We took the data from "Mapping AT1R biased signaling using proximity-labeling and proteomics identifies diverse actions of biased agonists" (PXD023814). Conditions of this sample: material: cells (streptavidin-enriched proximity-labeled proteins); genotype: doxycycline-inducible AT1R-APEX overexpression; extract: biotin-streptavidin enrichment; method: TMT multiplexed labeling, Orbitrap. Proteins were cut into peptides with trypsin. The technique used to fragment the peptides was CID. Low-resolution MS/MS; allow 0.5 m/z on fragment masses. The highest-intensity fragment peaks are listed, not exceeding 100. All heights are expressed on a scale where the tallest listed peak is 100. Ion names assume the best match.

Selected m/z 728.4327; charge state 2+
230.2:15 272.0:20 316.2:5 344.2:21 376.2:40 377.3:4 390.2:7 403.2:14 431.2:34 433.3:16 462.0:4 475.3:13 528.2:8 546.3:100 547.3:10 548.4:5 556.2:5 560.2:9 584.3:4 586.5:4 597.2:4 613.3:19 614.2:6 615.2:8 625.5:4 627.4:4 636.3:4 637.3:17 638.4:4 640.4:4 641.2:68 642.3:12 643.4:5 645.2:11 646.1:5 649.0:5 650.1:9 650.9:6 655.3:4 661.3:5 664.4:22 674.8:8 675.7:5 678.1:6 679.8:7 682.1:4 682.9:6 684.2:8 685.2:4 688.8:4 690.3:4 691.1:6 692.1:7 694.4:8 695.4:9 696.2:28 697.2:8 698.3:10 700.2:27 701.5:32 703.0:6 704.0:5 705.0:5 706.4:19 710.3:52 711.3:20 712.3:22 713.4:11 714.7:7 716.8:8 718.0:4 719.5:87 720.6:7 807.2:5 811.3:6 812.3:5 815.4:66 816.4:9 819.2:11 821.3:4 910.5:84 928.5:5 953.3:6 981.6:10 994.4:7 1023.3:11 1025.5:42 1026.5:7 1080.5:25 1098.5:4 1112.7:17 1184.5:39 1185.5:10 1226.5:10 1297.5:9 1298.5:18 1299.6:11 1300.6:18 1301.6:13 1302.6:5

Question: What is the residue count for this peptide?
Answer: Peptide length = 10 residues.

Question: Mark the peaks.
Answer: [(376.2, "y1"), (475.3, "y2"), (546.3, "y3"), (661.3, "y4"), (815.4, "y6"), (928.5, "y7"), (1025.5, "y8"), (1112.7, "y9"), (344.2, "b1"), (431.2, "b2"), (641.2, "b4"), (910.5, "b7"), (981.6, "b8"), (1080.5, "b9"), (316.2, "a1"), (403.2, "a2"), (613.3, "a4"), (719.5, "prec-H2O^2"), (377.3, "y1 13C"), (547.3, "y3 13C"), (642.3, "b4 13C"), (816.4, "y6 13C"), (1026.5, "y8 13C")]

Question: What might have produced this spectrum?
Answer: [TMT6plex]-NSPLPGDAVK[TMT6plex] (99%)

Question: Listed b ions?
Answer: b1, b2, b4, b7, b8 and b9.

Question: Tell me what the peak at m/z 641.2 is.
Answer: The ion b4 accounts for m/z 641.2: the first 4 residues (NSPL), charge 1+.